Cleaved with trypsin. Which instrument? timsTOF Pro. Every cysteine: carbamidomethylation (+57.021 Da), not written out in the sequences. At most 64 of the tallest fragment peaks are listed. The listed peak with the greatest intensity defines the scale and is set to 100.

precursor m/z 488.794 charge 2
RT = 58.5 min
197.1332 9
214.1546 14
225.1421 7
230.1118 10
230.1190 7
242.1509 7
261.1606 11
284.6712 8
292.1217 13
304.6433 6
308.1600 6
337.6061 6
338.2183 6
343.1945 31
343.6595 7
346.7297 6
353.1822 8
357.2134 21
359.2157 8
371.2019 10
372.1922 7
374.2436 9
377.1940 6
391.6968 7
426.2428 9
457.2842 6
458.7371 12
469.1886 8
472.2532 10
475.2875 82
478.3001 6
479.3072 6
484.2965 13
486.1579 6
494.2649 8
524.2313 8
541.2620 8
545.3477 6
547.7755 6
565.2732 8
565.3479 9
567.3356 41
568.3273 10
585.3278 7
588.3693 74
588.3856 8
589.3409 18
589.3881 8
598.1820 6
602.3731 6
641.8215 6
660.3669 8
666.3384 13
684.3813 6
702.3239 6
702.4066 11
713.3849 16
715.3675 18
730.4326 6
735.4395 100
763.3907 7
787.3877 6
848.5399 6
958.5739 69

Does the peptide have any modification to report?
Nope.

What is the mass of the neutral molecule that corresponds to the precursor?
Neutral mass: 975.573 Da; formula: (m/z − 1.00728) × 2.

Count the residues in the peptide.
A total of 8 residues.

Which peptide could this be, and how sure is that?
QIFLTQVK (confidence 99%)

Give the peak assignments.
{"735.4395": "y6", "475.2875": "y4", "588.3693": "y5", "357.2134": "y3-NH3", "713.3849": "b6-H2O", "214.1546": "a2", "484.2965": "b4-H2O", "261.1606": "IF internal", "230.1118": "TQ internal", "371.2019": "b3-H2O", "374.2436": "y3", "359.2157": "y6-H2O²⁺", "242.1509": "b2", "372.1922": "b3-NH3", "848.5399": "y7", "457.2842": "y4-H2O"}

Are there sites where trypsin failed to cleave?
None present.

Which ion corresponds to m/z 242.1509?
m/z 242.1509 is due to b2, that is, the first 2 residues (QI), charge 1+.

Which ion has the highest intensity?
The peak at m/z 735.4395 belongs to y6, i.e. the last 6 residues (FLTQVK), charge 1+.

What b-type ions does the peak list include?
b2.